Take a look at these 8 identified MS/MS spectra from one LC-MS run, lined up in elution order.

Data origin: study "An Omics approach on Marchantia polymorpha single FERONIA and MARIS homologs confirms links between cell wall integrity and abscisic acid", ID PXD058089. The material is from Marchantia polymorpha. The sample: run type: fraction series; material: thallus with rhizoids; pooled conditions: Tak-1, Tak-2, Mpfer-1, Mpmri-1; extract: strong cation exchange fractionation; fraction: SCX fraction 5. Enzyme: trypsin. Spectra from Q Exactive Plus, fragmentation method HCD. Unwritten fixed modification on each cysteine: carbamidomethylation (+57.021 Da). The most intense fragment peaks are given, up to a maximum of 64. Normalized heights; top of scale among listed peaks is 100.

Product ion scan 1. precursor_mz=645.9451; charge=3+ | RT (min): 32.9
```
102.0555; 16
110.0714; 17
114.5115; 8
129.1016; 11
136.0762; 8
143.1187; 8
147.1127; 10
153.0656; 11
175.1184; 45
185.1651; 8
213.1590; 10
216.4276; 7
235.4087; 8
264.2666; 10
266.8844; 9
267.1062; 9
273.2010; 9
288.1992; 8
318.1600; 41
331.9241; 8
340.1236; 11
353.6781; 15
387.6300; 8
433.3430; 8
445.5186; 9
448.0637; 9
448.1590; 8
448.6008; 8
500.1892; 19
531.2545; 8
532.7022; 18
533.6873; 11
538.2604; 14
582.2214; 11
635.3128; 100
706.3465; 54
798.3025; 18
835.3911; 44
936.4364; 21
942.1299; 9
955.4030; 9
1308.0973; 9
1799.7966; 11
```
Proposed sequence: SDHNQTDNSTEAPTFDR with an M+1 precursor, confident, 99%
Matched intensity: 63%; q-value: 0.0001; Observed mass: 1934.813 Da (M+1 peak)
Assigned peaks:
  635.3128 y5
  706.3465 y6
  175.1184 y1
  835.3911 y7
  318.1600 y5²⁺
  936.4364 y8
  500.1892 b9²⁺
  798.3025 b7
  110.0714 imm(H)
  102.0555 imm(E)
  353.6781 y6²⁺
  538.2604 y4
  582.2214 b5
  340.1236 b3
  448.1590 b8-NH3²⁺

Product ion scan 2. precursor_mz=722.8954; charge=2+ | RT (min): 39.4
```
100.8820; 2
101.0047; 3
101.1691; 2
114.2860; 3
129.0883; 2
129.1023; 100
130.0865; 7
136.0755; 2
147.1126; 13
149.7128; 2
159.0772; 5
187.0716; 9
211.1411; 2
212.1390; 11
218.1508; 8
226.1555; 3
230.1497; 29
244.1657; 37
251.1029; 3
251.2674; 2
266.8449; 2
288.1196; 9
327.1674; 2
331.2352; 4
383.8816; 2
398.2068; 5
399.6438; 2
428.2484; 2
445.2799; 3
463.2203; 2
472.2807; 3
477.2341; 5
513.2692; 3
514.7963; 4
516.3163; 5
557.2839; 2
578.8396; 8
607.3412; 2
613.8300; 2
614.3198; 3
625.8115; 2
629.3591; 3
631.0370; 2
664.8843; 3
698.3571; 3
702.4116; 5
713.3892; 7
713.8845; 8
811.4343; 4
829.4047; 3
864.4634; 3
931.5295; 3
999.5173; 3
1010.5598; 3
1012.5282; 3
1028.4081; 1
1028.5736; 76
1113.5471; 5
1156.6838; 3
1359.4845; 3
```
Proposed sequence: DATKPTQSVANLAK with an M+1 precursor, confident, 99%
Matched intensity: 78%; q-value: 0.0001; Observed mass: 1443.776 Da (M+1 peak)
Assigned peaks:
  129.1023 y1-H2O
  1028.5736 y10
  230.1497 internal-TK
  147.1126 y1
  212.1390 internal-TK-H2O
  288.1196 b3
  187.0716 b2
  713.8845 prec-NH3²⁺
  218.1508 y2
  578.8396 y11²⁺
  713.3892 prec-H2O²⁺
  130.0865 y1-NH3
  1113.5471 b11
  702.4116 y7
  516.3163 y5
  159.0772 a2
  398.2068 b4-H2O
  514.7963 y10²⁺
  331.2352 y3
  614.3198 b6
  629.3591 y12²⁺
  445.2799 y4
  931.5295 y9
  664.8843 y13²⁺
  829.4047 b8
  513.2692 b5
  999.5173 b10
  1010.5598 y10-H2O
  226.1555 internal-KP
  1156.6838 y11
  327.1674 internal-PTQ
  613.8300 b12²⁺
  557.2839 b11²⁺
  428.2484 y4-NH3

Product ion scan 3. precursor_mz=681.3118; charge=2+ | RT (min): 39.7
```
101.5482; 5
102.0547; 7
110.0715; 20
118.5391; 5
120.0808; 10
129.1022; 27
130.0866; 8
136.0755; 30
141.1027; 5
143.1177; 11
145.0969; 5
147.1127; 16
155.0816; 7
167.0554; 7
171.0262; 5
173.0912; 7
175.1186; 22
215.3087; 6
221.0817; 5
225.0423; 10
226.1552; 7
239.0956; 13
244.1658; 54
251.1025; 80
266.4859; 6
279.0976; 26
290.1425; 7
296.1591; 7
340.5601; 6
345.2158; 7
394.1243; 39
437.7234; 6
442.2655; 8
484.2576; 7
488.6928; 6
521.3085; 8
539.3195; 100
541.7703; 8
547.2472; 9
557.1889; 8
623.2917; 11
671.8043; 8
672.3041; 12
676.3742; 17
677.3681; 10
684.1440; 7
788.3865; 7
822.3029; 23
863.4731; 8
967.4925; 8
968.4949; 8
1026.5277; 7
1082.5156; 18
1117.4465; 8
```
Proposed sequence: DYDYQHPPTPK with an M+1 precursor, confident, 99%
Matched intensity: 73%; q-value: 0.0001; Observed mass: 1360.609 Da (M+1 peak)
Assigned peaks:
  539.3195 y5
  251.1025 a2
  244.1658 y2
  394.1243 b3
  136.0755 imm(Y)
  129.1022 y1-H2O
  279.0976 b2
  822.3029 b6
  110.0715 imm(H)
  1082.5156 y9
  676.3742 y6
  147.1127 y1
  672.3041 prec-NH3²⁺
  623.2917 y10²⁺
  557.1889 b4
  968.4949 y8 M+1
  1117.4465 b9
  967.4925 y8
  671.8043 prec-H2O²⁺
  442.2655 y4
  130.0866 y1-NH3
  521.3085 y5-H2O
  541.7703 y9²⁺
  226.1552 y2-H2O
  296.1591 internal-PPT
  484.2576 y8²⁺
  345.2158 y3

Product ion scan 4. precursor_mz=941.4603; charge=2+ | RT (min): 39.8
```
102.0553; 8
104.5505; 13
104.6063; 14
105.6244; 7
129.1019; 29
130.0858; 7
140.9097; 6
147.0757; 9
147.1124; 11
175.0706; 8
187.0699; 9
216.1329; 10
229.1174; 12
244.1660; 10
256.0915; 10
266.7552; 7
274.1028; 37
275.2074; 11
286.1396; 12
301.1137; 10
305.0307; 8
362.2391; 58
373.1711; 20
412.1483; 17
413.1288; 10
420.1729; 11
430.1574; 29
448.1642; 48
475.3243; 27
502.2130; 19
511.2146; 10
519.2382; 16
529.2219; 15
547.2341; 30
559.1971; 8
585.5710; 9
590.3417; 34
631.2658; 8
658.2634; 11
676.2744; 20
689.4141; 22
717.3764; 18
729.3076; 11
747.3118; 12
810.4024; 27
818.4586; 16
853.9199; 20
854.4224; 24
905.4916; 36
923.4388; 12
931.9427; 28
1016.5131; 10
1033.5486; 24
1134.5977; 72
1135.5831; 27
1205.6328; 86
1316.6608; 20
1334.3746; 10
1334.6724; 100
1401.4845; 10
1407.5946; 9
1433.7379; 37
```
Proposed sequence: SSSGEVEATQSEVDISKK with an M+1 precursor, confident, 99%
Matched intensity: 83%; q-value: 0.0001; Observed mass: 1880.906 Da (M+1 peak)
Assigned peaks:
  1334.6724 y12
  1205.6328 y11
  1134.5977 y10
  362.2391 y3
  448.1642 b5
  1433.7379 y13
  274.1028 internal-SGE
  905.4916 y8
  590.3417 y5
  547.2341 b6
  430.1574 b5-H2O
  129.1019 y1-H2O
  931.9427 prec-H2O²⁺
  810.4024 y15²⁺
  475.3243 y4
  1033.5486 y9
  854.4224 y16²⁺ M+1
  689.4141 y6
  853.9199 y16²⁺
  676.2744 b7
  373.1711 internal-SGEV
  1316.6608 y12-H2O
  717.3764 y13²⁺
  818.4586 y7
  519.2382 a6
  529.2219 b6-H2O
  286.1396 internal-GEV
  747.3118 b8
  229.1174 internal-EV
  420.1729 a5
  275.2074 y2
  658.2634 b7-H2O
  147.1124 y1
  729.3076 b8-H2O
  216.1329 internal-SK
  1016.5131 y9-NH3
  301.1137 b4-H2O
  256.0915 internal-SGE-H2O
  147.0757 a2
  187.0699 internal-GE
  102.0553 imm(E)
  175.0706 b2
  130.0858 y1-NH3

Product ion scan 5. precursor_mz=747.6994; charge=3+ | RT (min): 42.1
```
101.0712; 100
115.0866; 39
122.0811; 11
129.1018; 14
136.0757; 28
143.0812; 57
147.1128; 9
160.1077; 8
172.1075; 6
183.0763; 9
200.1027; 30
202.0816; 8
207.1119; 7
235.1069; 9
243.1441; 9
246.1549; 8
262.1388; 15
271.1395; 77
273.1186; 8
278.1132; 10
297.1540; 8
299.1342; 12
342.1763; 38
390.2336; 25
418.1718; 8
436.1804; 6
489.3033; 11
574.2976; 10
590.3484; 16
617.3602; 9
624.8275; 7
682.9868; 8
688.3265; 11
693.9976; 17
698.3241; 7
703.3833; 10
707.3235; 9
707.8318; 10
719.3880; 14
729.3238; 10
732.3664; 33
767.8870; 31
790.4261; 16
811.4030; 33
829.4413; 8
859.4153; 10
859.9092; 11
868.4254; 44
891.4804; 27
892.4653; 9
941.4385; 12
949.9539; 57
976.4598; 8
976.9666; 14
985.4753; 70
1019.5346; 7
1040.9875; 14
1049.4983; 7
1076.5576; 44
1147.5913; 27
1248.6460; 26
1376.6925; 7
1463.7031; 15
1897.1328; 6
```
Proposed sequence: AAQAYNSASQTAGQTAETVKDK with an M+1 precursor, confident, 99%
Matched intensity: 84%; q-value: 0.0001; Observed mass: 2240.076 Da (M+1 peak)
Assigned peaks:
  101.0712 imm(Q)
  271.1395 b3
  985.4753 y19²⁺
  143.0812 b2
  949.9539 y18²⁺
  868.4254 y17²⁺
  1076.5576 y10
  115.0866 a2
  342.1763 b4
  732.3664 y14²⁺
  811.4030 y16²⁺
  767.8870 y15²⁺
  200.1027 internal-AQ
  136.0757 imm(Y)
  1147.5913 y11
  891.4804 y8
  1248.6460 y12
  390.2336 y3
  790.4261 y7
  590.3484 y5
  262.1388 y2
  719.3880 y6
  976.9666 y19-NH3²⁺
  1040.9875 y20-NH3²⁺
  129.1018 y1-H2O
  941.4385 y18-NH3²⁺
  859.9092 y17-NH3²⁺
  489.3033 y4
  278.1132 internal-YN
  574.2976 y11²⁺
  859.4153 y17-H2O²⁺
  147.1128 y1
  235.1069 internal-AY
  243.1441 a3
  273.1186 internal-NSA
  202.0816 internal-NS
  976.4598 y19-H2O²⁺
  1049.4983 y20²⁺
  1019.5346 y9
  207.1119 internal-AY-CO
  624.8275 y12²⁺
  1376.6925 y13
  172.1075 internal-AQ-CO
  436.1804 internal-AYNS

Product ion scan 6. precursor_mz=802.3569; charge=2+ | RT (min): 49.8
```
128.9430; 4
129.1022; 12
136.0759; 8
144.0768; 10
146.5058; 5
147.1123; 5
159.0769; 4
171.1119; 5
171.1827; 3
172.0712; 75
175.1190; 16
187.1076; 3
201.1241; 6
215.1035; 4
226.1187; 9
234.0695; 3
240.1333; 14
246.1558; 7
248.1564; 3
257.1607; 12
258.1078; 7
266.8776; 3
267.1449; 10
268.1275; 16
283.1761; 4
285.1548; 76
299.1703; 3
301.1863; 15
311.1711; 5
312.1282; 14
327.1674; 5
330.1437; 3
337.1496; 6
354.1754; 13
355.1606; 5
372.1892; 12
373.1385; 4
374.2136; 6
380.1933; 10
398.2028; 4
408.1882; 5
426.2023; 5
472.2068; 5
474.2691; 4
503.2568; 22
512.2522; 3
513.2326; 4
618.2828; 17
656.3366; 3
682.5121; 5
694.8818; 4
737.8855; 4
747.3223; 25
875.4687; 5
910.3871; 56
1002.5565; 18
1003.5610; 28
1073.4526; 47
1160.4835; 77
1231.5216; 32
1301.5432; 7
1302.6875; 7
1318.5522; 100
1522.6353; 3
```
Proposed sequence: NGLSASYYEDEQAR with an M+1 precursor, confident, 99%
Matched intensity: 74%; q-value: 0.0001; Observed mass: 1602.699 Da (M+1 peak)
Assigned peaks:
  1318.5522 y11
  1160.4835 y9
  285.1548 b3
  172.0712 b2
  910.3871 y7
  1073.4526 y8
  1231.5216 y10
  747.3223 y6
  503.2568 y4
  618.2828 y5
  268.1275 b3-NH3
  175.1190 y1
  354.1754 b4-H2O
  257.1607 a3
  372.1892 b4
  267.1449 b3-H2O
  144.0768 a2
  136.0759 imm(Y)
  246.1558 y2
  258.1078 internal-EQ
  374.2136 y3
  201.1241 internal-LS
  171.1119 internal-GL
  355.1606 b4-NH3
  426.2023 b5-NH3
  513.2326 b6-NH3
  159.0769 internal-SA

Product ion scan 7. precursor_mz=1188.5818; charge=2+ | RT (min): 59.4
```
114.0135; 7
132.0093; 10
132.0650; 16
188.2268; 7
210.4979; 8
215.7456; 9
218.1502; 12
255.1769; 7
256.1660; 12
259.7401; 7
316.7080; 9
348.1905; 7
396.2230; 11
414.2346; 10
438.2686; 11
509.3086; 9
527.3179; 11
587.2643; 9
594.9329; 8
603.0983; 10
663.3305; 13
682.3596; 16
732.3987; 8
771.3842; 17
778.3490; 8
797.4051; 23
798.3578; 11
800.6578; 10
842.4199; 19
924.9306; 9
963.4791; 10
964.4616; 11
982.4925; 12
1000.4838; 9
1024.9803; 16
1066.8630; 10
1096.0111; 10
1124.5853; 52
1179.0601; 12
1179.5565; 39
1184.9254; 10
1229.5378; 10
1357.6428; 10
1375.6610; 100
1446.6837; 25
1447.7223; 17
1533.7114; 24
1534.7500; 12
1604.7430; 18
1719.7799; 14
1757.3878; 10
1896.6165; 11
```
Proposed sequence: ALAASLEDASAPVSEGKDSTQEAK with an M+1 precursor, confident, 99%
Matched intensity: 54%; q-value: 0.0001; Observed mass: 2375.149 Da (M+1 peak)
Assigned peaks:
  1375.6610 y13
  1179.5565 y11
  1446.6837 y14
  1533.7114 y15
  842.4199 b9
  771.3842 b8
  1024.9803 y20²⁺
  1719.7799 y17
  663.3305 y6
  218.1502 y2
  1179.0601 prec-H2O²⁺
  256.1660 b3
  982.4925 b11-H2O
  396.2230 b5-H2O
  527.3179 b6
  963.4791 y9
  414.2346 b5
  1096.0111 y22²⁺
  1357.6428 y13-H2O
  1000.4838 b11
  924.9306 y18²⁺
  509.3086 b6-H2O
  778.3490 y7

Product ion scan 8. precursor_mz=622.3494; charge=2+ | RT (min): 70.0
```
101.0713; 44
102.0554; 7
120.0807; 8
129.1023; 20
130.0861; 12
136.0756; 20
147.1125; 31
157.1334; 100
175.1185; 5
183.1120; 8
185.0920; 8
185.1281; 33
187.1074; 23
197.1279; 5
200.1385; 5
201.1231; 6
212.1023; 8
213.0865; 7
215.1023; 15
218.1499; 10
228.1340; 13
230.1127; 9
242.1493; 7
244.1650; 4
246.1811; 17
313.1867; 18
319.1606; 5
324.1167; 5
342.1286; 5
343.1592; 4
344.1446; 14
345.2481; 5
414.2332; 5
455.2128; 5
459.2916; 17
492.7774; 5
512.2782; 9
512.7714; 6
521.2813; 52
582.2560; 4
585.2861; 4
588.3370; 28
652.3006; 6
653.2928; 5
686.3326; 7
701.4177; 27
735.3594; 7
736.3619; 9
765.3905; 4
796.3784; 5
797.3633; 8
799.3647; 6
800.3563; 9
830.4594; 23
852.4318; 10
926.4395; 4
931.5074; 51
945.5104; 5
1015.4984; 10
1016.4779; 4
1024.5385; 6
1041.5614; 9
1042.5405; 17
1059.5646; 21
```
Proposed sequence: AIQTEIQ(deam)NVVK, fairly confident, 95%
Error: +1.8 ppm; Matched intensity: 65%; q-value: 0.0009; Observed mass: 1242.684 Da
Assigned peaks:
  157.1334 a2
  521.2813 y9-H2O²⁺
  931.5074 y8
  101.0713 imm(Q)
  185.1281 b2
  147.1125 y1
  588.3370 y5
  701.4177 y6
  830.4594 y7
  1059.5646 y9
  129.1023 y1-H2O
  313.1867 b3
  1042.5405 y9-NH3
  246.1811 y2
  459.2916 y4
  130.0861 y1-NH3
  230.1127 internal-QT
  1041.5614 y9-H2O
  212.1023 internal-QT-H2O
  102.0554 imm(E)
  242.1493 internal-IQ
  345.2481 y3
  414.2332 b4
  343.1592 internal-Q(deam)NV